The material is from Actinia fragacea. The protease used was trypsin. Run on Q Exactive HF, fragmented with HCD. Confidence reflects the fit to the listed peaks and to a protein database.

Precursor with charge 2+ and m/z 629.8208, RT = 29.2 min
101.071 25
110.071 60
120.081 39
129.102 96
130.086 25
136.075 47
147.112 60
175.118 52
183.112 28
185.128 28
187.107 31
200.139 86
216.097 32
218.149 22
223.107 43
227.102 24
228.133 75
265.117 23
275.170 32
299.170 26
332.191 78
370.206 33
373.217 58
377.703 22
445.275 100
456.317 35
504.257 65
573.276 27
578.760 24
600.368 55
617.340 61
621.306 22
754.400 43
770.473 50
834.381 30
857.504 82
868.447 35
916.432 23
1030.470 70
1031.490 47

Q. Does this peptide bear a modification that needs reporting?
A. No modification to report.

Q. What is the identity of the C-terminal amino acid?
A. The residue is arginine (R).

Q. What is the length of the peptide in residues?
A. Peptide length = 10 residues.

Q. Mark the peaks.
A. 175.118: y1; 373.217: y3; 504.257: y4; 617.340: y5; 754.400: y6; 377.703: y6 2+; 868.447: y7; 573.276: y9 2+; 228.133: b2; 200.139: a2; 621.306: p-NH3 2+; 110.071: imm. H; 136.075: imm. Y

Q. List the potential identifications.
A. INYNHLMPTR
How sure: 99%

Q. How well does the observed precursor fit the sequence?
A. From the calculated m/z, 629.8217, an error of -1.4 ppm follows.

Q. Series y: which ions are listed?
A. y1, y3, y4, y5, y6, y7 and y9.